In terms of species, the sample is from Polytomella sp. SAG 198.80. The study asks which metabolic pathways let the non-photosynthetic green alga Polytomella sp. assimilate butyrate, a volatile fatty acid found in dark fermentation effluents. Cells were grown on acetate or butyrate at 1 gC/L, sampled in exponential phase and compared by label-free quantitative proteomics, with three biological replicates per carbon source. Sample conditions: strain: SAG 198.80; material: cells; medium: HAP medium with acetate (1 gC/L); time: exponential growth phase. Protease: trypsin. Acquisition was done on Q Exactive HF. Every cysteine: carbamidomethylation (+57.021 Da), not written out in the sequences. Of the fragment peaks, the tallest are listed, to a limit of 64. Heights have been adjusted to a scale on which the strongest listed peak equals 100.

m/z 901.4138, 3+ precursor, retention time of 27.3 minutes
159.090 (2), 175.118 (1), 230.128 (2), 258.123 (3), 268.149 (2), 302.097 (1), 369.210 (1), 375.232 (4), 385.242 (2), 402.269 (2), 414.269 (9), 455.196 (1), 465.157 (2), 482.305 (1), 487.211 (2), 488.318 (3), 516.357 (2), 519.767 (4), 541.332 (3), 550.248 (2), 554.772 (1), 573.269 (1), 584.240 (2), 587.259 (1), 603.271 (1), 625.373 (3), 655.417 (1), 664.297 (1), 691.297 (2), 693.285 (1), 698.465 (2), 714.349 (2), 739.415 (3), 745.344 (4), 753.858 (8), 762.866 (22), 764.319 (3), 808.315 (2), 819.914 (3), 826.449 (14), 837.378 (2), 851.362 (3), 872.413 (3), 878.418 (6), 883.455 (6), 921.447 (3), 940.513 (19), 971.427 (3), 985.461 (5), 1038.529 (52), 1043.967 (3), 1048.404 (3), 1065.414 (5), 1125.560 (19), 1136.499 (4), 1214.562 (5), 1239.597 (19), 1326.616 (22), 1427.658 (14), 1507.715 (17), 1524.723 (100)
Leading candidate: WAAGSGAYGEDLPTSNSPDSNHLSIR
Posterior probability: 0.99
Elemental formula: C115H172N34O42
Intensity explained: 76%
Bonds covered: 15 of 25
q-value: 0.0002
Protein: tRNA synthetases class I catalytic domain-containing protein (PPAR00522_LOCUS7751, A0A7S0UX92)
Neutral mass: 2701.220 Da
Residues the ladder does not order: W1-A2, A3-Y8, G9-D11, P18-D19, S24-I25
Explained peaks:
m/z 175.12: y1
m/z 375.23: y3
m/z 488.32: y4
m/z 625.37: y5
m/z 739.42: y6
m/z 826.45: y7
m/z 1038.53: y9
m/z 519.77: y9^2
m/z 1125.56: y10
m/z 1239.60: y11
m/z 1326.62: y12
m/z 1427.66: y13
m/z 714.35: y13^2
m/z 1524.72: y14
m/z 762.87: y14^2
m/z 258.12: b2
m/z 764.32: b8
m/z 1065.41: b11
m/z 554.77: y10-NH3^2
m/z 1507.72: y14-NH3
m/z 753.86: y14-H2O^2
m/z 1214.56: y24-NH3^2
m/z 455.20: b5-H2O
m/z 230.13: a2
m/z 302.10: int(GED)
m/z 465.16: int(YGED)
m/z 487.21: int(PTSNS)
m/z 664.30: int(PDSNHL)
m/z 159.09: immonium W